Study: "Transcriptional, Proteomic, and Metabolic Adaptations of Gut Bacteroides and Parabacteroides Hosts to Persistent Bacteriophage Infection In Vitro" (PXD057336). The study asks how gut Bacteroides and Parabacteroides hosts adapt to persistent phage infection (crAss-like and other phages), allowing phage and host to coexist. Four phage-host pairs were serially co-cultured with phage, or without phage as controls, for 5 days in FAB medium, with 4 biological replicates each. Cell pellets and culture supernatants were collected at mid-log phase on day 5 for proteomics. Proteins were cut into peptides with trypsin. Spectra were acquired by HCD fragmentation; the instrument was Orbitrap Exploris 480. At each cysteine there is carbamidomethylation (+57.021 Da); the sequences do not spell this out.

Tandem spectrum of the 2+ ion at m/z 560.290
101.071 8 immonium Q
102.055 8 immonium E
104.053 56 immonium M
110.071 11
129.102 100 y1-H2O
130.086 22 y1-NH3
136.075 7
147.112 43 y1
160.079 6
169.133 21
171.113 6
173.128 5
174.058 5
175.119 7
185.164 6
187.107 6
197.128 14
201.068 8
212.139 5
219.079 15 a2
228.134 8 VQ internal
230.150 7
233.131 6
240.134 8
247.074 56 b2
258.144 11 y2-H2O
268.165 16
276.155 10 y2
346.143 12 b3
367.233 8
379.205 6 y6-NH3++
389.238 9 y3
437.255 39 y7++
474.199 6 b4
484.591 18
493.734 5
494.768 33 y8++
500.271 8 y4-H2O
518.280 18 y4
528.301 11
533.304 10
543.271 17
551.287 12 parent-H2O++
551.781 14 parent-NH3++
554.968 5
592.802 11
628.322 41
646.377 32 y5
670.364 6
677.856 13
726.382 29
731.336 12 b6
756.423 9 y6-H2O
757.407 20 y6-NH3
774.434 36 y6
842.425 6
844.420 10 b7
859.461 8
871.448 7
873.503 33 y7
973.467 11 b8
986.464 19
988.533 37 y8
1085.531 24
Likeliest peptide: MDVQKELEK, 0.99
Modified residues: none | Monoisotopic mass: 1118.5642 Da | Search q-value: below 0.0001 | Precursor neutral mass: 1118.565 Da
Likely co-fragmented peptide: KTPVAVVDNSHSALSR/3 at m/z 560.97, with 175.12 y1, 230.15 b2, 533.30 y5, 670.36 y6, 986.46 y9, 1085.53 y10